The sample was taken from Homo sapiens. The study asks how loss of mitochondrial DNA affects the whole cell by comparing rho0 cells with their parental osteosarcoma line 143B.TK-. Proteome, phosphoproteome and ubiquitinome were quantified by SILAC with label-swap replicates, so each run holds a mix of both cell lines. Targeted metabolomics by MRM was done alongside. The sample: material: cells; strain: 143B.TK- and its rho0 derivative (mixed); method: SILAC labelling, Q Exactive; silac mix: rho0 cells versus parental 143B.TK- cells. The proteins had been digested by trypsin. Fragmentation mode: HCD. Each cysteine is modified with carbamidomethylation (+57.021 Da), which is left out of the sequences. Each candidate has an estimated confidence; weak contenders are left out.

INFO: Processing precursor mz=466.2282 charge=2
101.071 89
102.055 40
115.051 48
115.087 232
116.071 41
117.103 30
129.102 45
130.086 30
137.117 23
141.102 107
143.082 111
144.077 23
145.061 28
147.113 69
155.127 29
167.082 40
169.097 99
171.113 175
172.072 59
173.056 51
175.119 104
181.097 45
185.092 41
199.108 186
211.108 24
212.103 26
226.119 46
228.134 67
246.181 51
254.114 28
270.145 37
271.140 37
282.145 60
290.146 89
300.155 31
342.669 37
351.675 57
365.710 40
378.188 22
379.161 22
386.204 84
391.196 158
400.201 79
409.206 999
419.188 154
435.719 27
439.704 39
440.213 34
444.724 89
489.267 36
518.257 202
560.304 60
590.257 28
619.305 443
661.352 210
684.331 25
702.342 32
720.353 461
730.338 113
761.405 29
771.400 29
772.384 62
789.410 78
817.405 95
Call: (+43.01)-APTTVEDR
Match confidence: very high
Other contenders: none
Molecular formula: C37H62N12O16; Theoretical neutral mass: 930.4407 Da; Bonds covered: 7 of 7; Protein match: Golgi reassembly-stacking protein 2 (GORASP2, Q9H8Y8); Location: 421-428; Measured neutral mass: 930.442 Da; Stretches of unproven order: none
Ion assignments:
102.055,immonium E
115.051,b1
171.113,internal PT-CO
175.119,y1
181.097,internal PT-H2O
199.108,internal PT
212.103,b2
282.145,internal PTT-H2O
290.146,y2
300.155,internal PTT
351.675,y6-H2O²⁺
400.201,y7-H2O²⁺
409.206,y7²⁺
419.188,y3
518.257,y4
619.305,y5
702.342,y6-H2O
720.353,y6
817.405,y7